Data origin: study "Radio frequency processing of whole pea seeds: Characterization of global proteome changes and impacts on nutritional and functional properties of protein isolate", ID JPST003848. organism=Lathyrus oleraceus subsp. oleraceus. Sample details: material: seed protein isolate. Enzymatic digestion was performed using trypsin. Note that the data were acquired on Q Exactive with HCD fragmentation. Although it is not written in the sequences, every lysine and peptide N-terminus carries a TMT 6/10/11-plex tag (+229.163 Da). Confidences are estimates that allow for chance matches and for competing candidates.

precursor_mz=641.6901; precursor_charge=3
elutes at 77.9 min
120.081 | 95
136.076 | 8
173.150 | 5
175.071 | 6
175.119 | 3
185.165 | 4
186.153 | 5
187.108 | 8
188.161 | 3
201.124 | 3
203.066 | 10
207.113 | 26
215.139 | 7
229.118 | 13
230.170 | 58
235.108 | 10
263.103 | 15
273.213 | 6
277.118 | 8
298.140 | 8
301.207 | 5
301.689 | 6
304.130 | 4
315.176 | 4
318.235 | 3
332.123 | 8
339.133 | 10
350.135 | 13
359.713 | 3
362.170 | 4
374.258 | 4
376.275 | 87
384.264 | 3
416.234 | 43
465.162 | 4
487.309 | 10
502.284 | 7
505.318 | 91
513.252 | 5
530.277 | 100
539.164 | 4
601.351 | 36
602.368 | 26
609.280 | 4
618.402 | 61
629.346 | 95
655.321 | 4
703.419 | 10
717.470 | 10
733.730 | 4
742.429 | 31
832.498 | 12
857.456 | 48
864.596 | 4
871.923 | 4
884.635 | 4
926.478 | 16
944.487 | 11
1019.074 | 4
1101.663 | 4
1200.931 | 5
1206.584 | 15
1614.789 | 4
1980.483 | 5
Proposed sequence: ADNVLDSFDVLEK 99%
PTMs: only the fixed ones; Monoisotopic mass: 1922.0403 Da; Cleavages seen: 12 of 12; Source protein: isoleucine--tRNA ligase (KIW84_073892, A0A9D4VQP5); Residues: 300-312; Order taken from the database: none
Fragment annotation:
m/z 376.275: y1
m/z 505.318: y2
m/z 618.402: y3
m/z 717.470: y4
m/z 832.498: y5
m/z 301.207: b1
m/z 416.234: b2
m/z 530.277: b3
m/z 629.346: b4
m/z 742.429: b5
m/z 857.456: b6
m/z 944.487: b7
m/z 1206.584: b9
m/z 487.309: y2-H2O
m/z 513.252: b3-NH3
m/z 926.478: b7-H2O
m/z 273.213: a1
m/z 502.284: a3
m/z 601.351: a4
m/z 175.071: internal-DS-CO
m/z 201.124: internal-LD-CO
m/z 203.066: internal-DS
m/z 207.113: internal-SF-CO
m/z 229.118: internal-LD
m/z 235.108: internal-SF
m/z 263.103: internal-FD
m/z 332.123: internal-DSF-H2O
m/z 350.135: internal-DSF
m/z 362.170: internal-FDV
m/z 465.162: internal-DSFD
m/z 120.081: imm F
m/z 230.170: whole tag